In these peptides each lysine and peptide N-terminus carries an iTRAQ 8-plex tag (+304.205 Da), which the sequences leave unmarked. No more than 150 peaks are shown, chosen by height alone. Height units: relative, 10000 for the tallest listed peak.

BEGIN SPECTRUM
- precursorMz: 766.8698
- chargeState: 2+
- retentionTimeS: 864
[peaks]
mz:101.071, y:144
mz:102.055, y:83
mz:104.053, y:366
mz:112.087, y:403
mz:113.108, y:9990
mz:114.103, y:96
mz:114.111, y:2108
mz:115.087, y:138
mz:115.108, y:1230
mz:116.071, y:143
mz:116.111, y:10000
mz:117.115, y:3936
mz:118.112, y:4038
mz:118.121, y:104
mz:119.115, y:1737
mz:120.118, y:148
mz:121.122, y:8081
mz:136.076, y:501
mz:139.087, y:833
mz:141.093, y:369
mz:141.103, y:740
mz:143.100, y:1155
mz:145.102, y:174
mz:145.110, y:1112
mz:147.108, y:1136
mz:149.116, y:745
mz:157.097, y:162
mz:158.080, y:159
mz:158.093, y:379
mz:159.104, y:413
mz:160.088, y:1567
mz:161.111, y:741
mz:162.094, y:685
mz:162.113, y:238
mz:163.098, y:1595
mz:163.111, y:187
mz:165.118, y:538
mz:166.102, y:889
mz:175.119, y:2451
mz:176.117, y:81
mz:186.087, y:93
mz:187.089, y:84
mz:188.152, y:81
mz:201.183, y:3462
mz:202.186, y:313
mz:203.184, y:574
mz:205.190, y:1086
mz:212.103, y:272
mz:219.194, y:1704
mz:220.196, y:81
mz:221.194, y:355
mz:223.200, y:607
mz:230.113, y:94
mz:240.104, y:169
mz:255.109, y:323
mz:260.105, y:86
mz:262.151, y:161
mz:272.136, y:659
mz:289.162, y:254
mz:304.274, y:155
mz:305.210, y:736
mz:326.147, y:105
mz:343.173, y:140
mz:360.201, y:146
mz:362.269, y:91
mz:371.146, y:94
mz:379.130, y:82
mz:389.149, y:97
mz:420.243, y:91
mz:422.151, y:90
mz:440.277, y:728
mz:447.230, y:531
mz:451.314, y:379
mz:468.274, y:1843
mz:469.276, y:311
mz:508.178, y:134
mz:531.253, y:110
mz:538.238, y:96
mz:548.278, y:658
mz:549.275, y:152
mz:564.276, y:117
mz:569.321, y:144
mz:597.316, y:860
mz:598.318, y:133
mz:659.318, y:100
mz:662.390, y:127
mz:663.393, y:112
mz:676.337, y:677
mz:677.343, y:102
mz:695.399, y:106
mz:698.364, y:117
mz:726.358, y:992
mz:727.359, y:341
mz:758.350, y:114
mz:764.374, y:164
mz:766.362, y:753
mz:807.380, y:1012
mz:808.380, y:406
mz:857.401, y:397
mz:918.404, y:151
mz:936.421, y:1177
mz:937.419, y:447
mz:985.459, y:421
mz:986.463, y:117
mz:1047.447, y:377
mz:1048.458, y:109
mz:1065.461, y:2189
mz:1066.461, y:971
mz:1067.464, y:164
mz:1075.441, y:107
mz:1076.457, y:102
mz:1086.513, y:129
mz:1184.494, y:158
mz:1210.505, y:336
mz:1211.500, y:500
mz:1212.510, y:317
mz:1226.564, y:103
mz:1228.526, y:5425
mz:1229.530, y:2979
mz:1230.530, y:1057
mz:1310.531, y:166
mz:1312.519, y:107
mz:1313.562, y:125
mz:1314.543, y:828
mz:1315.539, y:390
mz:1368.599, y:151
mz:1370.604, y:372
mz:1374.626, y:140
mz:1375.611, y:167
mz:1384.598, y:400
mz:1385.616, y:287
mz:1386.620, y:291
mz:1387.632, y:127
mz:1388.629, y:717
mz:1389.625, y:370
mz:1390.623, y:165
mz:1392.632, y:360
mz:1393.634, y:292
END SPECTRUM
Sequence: YEEMQTSANR
Certainty: very high, 99%
Modified residues: only the fixed ones | Molecular formula: C56[13C]7H101N18[15N]O23S | Calculated mass: 1531.7244 Da | Error: +0.4 ppm | Matched intensity: 60% | Order not shown by the fragments: none
Interpreted peaks: y1 (175.12) | y2 (289.16) | y3 (360.20) | y4 (447.23) | y5 (548.28) | y6 (676.34) | y7 (807.38) | y8 (936.42) | y9 (1065.46) | b1 (468.27) | b2 (597.32) | b3 (726.36) | b4 (857.40) | b5 (985.46) | b6 (1086.51) | y1-NH3 (158.09) | y2-NH3 (272.14) | y3-NH3 (343.17) | y5-NH3 (531.25) | y6-NH3 (659.32) | y8-H2O (918.40) | y9-H2O (1047.45) | b8-H2O (1226.56) | a1 (440.28) | a2 (569.32) | a3 (698.36) | prec-NH3 2+ (758.35) | int EMQ (389.15) | immonium Q (101.07) | immonium E (102.06) | immonium M (104.05) | immonium R-NH3 (112.09) | immonium Y (136.08) | cleaved tag (305.21) | tag reporter (113.11) | tag reporter (114.10) | tag reporter (114.11) | tag reporter (115.11) | tag reporter (116.11) | tag reporter (117.12) | tag reporter (118.11) | tag reporter (118.12) | tag reporter (119.12) | tag reporter (120.12) | tag reporter (121.12) | b1 isotope (469.28) | b2 isotope (598.32) | y6 isotope (677.34) | b3 isotope (727.36) | y7 isotope (808.38) | y8 isotope (937.42) | b5 isotope (986.46) | y9-H2O isotope (1048.46) | y9 isotope (1066.46) | y9 2nd isotope (1067.46)

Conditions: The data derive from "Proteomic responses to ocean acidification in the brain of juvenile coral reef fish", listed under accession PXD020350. Sample species: Acanthochromis polyacanthus. The sample: material: whole brain; time: juvenile, 5 weeks old; extract: protein, tryptic peptides, SCX fractionated; mixed channels: control and elevated CO2 (short-term, long-term, inter-generational) for sensitive and tolerant parental phenotypes. Digestion enzyme: trypsin. Note that the instrument was Q Exactive HF.